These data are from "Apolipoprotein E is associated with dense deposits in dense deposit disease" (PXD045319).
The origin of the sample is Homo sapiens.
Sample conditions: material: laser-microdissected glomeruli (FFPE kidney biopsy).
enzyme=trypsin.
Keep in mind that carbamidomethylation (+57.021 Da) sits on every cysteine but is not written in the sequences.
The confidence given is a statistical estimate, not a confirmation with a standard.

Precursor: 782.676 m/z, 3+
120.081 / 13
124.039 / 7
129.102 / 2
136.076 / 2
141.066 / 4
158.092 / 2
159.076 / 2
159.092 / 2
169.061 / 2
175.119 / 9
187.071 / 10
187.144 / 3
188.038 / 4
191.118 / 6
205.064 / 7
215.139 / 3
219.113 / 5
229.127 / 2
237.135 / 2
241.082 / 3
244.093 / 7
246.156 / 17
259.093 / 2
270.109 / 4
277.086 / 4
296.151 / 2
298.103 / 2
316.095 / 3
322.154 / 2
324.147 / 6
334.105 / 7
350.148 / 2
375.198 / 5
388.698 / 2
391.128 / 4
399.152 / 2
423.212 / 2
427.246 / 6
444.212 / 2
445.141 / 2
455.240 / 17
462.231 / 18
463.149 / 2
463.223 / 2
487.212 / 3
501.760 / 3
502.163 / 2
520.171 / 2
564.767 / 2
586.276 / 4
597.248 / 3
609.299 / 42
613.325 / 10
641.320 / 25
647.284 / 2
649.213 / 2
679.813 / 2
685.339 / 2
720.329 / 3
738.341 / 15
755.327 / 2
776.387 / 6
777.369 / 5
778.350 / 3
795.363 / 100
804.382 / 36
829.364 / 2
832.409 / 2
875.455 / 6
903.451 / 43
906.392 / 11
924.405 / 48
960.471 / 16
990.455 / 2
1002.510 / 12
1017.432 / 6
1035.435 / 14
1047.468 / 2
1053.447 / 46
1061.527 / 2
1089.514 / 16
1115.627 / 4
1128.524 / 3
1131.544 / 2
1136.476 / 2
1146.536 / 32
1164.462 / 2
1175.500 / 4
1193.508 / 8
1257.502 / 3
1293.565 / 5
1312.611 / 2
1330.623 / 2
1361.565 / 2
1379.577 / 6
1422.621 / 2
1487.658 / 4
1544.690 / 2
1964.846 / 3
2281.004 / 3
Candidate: AFVHWYVGEGM[Oxidation]EEGEFSEAR (0.99)
Modified residues: oxidation on M11
Molecular formula: C105H144N26O34S
Monoisotopic mass: 2345.0059 Da
Share of listed intensity explained: 86%
Backbone bonds with an ion: 17 of 19
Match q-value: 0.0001
Residues whose order the peaks leave open: A1-F2, V3-H4
Identified fragments: [(120.081, "imm. F"), (136.076, "imm. Y"), (158.092, "y1-NH3+"), (159.076, "int GE-CO"), (159.092, "imm. W"), (169.061, "int GE-H2O"), (175.119, "y1+"), (187.071, "int GE"), (191.118, "a2+"), (205.064, "int GM[Oxidation]"), (219.113, "b2+"), (229.127, "y2-NH3+"), (237.135, "int VH"), (241.082, "int EE-H2O"), (244.093, "int GEG"), (246.156, "y2+"), (259.093, "int EE"), (277.086, "int M[Oxidation]E"), (296.151, "y5-H2O++"), (316.095, "int EGM[Oxidation]-H2O"), (322.154, "int WY-CO"), (324.147, "int HW"), (334.105, "int EGM[Oxidation]"), (350.148, "int WY"), (375.198, "y3+"), (391.128, "int GEGM[Oxidation]"), (423.212, "int VHW"), (427.246, "a4+"), (455.240, "b4+"), (462.231, "y4+"), (463.149, "int EGM[Oxidation]E"), (487.212, "int HWY"), (564.767, "b10-H2O++"), (586.276, "int VHWY"), (609.299, "y5+"), (613.325, "a5+"), (641.320, "b5+"), (647.284, "b11++"), (720.329, "y6-H2O+"), (738.341, "y6+"), (776.387, "a6+"), (795.363, "y7+"), (804.382, "b6+"), (875.455, "a7+"), (903.451, "b7+"), (906.392, "y8-H2O+"), (924.405, "y8+"), (960.471, "b8+"), (1035.435, "y9-H2O+"), (1053.447, "y9+"), (1061.527, "a9+"), (1089.514, "b9+"), (1128.524, "b10-H2O+"), (1146.536, "b10+"), (1193.508, "y11-CH4SO+"), (1257.502, "y11+"), (1293.565, "b11+"), (1379.577, "y13-CH4SO+"), (1422.621, "b12+"), (1487.658, "b13-CH4SO+"), (1964.846, "y17-CH4SO+")]